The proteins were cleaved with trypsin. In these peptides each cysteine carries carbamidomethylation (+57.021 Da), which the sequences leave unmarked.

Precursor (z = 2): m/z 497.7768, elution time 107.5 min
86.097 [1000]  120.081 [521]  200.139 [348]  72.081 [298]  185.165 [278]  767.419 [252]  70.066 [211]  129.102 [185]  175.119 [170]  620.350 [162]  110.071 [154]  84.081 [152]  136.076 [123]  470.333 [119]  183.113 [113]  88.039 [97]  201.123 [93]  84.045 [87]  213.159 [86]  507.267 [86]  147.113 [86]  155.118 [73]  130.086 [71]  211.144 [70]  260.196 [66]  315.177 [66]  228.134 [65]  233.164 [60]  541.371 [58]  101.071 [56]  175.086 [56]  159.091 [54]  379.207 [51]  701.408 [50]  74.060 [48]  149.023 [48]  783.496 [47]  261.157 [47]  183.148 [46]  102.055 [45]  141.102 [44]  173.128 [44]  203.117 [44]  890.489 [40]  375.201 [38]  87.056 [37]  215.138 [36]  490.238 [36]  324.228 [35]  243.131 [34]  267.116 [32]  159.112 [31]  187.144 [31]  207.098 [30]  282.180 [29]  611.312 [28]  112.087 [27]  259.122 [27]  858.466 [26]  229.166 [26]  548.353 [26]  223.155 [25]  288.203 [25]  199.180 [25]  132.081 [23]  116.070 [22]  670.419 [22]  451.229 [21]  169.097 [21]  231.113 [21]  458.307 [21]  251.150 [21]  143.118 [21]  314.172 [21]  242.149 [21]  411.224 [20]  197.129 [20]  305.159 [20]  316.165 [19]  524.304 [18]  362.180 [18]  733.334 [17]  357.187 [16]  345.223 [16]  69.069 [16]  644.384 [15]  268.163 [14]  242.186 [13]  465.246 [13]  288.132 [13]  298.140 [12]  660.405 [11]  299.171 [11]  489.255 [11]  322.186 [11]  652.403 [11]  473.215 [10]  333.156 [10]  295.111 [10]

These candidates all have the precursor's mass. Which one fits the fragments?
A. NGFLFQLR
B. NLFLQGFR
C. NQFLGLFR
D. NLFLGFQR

Answer: B, NLFLQGFR. The number of matched b and y ions is 2 for A, 8 for B, 2 for C and 6 for D.

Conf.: 99%
Annotated peaks: 86.097 L/I immonium, 120.081 F immonium, 200.139 a2, 767.419 y6, 175.119 y1, 620.350 y5, 84.045 Q-NH3 immonium, 507.267 y4, 228.134 b2, 233.164 int(LF-CO), 101.071 Q immonium, 379.207 y3, 261.157 int(LF), 375.201 b3, 87.056 a1, 490.238 y4-NH3, 112.087 R-NH3 immonium, 242.149 int(LQ), 305.159 y2-NH3, 362.180 y3-NH3, 357.187 b3-H2O, 299.171 int(LQG), 489.255 y4-H2O, 322.186 y2, 333.156 int(QGF)